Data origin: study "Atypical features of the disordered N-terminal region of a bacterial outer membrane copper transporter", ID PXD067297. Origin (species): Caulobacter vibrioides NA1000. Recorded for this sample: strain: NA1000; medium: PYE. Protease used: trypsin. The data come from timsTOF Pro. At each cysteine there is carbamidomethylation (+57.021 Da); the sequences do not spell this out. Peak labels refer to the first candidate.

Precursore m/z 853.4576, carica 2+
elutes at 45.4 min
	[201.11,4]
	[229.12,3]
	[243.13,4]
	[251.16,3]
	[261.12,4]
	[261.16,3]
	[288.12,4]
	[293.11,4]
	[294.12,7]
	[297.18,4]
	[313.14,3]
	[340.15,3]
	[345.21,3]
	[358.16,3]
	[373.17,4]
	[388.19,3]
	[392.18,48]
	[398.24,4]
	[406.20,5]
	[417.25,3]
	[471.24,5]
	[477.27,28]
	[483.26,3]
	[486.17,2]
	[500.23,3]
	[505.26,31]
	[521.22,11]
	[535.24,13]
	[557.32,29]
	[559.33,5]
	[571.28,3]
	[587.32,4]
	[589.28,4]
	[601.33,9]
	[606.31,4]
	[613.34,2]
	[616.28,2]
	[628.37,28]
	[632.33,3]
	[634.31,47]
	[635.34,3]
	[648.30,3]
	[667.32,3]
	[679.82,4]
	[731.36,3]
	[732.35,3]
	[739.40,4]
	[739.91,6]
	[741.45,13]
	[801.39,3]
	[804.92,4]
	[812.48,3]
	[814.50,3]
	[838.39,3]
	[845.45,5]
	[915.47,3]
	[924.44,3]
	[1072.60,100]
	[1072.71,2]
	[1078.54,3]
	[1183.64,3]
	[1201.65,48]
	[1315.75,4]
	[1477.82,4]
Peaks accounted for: 557.32 (y5+) | 628.37 (y6+ +A) | 741.45 (y7+ +I) | 812.48 (y8+ +A) | 1072.60 (y10+ +PY) | 1201.65 (y11+ +E) | 601.33 (y11++) | 1477.82 (y13+ +YI) | 739.40 (y13++) | 229.12 (b2+ +VE) | 392.18 (b3+ +Y) | 505.26 (b4+ +I) | 634.31 (b5+ +E) | 731.36 (b6+ +P) | 1078.54 (b9+ +YAI) | 398.24 (y8-NH3++) | 1183.64 (y11-H2O+) | 477.27 (a4+) | 243.13 (IE internal) | 261.12 (PY internal) | 293.11 (EY internal) | 388.19 (EYI-H2O internal) | 406.20 (EYI internal) | 535.24 (EYIE internal) | 739.91 (y13++ 13C)
Best candidate: VEYIEPYAIAPLAEK
Confidence: high, 99%
Next best: none
Monoisotopic mass: 1704.8974 Da
Explained intensity: 76%
Stretches of unproven order: V1-E2, P11-K15